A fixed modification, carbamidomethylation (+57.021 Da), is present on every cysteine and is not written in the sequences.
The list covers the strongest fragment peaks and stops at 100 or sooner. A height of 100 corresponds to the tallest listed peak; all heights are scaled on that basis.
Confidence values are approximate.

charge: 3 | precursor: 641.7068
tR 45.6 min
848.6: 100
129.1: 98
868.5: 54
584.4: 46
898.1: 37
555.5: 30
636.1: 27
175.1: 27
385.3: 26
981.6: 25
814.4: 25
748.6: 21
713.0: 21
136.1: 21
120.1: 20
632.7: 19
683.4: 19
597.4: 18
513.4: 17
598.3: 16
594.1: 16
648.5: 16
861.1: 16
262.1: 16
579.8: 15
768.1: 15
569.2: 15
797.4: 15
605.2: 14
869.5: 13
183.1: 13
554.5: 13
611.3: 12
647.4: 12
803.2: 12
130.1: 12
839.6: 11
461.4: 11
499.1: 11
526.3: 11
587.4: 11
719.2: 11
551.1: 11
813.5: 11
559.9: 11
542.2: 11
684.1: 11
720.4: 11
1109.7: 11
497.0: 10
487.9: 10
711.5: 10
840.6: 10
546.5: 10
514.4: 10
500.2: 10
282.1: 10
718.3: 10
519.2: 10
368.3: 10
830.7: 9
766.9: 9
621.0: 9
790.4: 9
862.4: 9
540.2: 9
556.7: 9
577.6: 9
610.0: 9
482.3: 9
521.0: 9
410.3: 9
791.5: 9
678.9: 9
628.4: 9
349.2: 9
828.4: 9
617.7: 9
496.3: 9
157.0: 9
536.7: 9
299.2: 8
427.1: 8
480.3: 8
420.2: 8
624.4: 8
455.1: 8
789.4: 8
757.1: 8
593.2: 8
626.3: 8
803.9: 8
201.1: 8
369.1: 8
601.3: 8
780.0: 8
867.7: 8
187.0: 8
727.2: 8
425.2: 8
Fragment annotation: 175.1: y1; 385.3: y3; 513.4: y4; 584.4: y5; 683.4: y6; 868.5: y8; 981.6: y9; 1109.7: y10; 555.5: y10^2+; 648.5: y12^2+; 713.0: y13^2+; 748.6: y14^2+; 848.6: y16^2+; 898.1: y17^2+; 299.2: b3; 628.4: b6; 814.4: b8; 621.0: b12^2+; 368.3: y3-17; 496.3: y4-17; 611.3: b6-17; 797.4: b8-17; 869.5: y8 M+1
Likeliest peptide: KVAEAESVKLGQVAQPLR
Est. probability: 99%
Formula: C84H147N25O26
Calculated mass: 1922.0949 Da
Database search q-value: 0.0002
Protein match: Glutamate--tRNA ligase (gltX, A0ABU5LPD4)

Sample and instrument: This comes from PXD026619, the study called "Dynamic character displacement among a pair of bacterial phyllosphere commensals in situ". Organisms in this study: Rhizobium sp. Leaf68 and Sphingomonas sp. Leaf257. The digest was prepared with trypsin. Setup: Orbitrap Fusion, HCD. Fragments were measured at unit resolution, so match them within 0.5 m/z.